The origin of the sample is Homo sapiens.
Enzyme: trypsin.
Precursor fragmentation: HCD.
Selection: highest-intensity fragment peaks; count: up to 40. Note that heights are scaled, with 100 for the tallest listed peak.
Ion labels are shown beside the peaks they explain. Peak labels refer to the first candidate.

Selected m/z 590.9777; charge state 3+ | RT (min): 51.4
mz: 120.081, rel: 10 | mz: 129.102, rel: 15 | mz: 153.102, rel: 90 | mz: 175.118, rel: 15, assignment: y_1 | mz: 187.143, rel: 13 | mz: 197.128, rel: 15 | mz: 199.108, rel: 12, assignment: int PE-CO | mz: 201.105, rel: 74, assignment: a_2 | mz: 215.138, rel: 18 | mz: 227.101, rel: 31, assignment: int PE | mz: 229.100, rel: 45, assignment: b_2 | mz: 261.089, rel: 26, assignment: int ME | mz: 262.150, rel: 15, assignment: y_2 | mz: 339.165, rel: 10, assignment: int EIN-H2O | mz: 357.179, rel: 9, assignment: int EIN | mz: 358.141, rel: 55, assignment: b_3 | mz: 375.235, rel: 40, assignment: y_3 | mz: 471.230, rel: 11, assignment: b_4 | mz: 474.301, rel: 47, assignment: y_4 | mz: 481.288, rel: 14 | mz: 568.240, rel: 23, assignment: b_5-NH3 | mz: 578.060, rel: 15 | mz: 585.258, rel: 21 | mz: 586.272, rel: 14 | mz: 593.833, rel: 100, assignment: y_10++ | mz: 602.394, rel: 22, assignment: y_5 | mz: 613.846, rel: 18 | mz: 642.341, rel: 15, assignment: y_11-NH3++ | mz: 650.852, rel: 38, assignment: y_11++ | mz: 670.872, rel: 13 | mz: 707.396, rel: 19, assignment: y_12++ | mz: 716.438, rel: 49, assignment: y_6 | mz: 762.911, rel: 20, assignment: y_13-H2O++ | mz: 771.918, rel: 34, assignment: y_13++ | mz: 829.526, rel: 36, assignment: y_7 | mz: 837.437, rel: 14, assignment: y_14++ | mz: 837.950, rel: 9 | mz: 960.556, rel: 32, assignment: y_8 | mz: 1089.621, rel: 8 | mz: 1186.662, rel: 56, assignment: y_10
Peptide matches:
1. PMEINPEMLNKVLSR (confidence 99%)
Mods: none | Elemental formula: C76H131N21O23S2 | Measured neutral mass: 1769.911 Da | Order not shown by the fragments: P6-E7